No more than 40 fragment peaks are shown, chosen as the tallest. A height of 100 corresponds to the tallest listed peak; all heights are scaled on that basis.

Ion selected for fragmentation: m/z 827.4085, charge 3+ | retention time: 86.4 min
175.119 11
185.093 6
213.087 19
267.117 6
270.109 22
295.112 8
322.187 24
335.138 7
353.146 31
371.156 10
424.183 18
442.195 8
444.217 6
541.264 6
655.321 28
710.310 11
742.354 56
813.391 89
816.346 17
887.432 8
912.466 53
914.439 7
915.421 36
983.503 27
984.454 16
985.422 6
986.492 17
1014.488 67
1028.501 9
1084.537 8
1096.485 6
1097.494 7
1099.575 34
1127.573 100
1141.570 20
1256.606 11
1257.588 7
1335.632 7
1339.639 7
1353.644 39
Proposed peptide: VSQDDRDVVLPDGTAVASGFEFR
Match confidence: 99%
Modifications: none
Elemental formula: C107H166N30O38
Theoretical neutral mass: 2479.1979 Da
Mass error: +2.3 ppm
Matched intensity: 82%
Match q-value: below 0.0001
Residues whose order the peaks leave open: V1-D7, G19-E21
Peak assignments: b10+ at 1127.573, y7+ at 813.391, b9+ at 1014.488, y6+ at 742.354, y8+ at 912.466, y13+ at 1353.644, b8+ at 915.421, a10+ at 1099.575, y5+ at 655.321, y9+ at 983.503, y2+ at 322.187, internal PDG at 270.109, y11+ at 1141.570, internal PD at 213.087, b7+ at 816.346, a9+ at 986.492, y1+ at 175.119, y12+ at 1256.606, internal PDGT at 371.156, internal PDGTA at 442.195, y10+ at 1084.537, b12+ at 1339.639, y13-H2O+ at 1335.632, internal PDGTAV at 541.264, internal PD-CO at 185.093

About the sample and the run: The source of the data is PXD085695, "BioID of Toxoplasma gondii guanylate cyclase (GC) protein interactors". The analysed material came from Toxoplasma gondii RH. Recorded for this sample: strain: RH; material: tachyzoites (purified from human foreskin fibroblasts); treatment: biotin 160 µM; time: 18 h; medium: D10 medium on human foreskin fibroblasts; extract: streptavidin pull-down of biotinylated proteins, on-bead trypsin digest. Digested with trypsin. The peptides were measured on Q Exactive.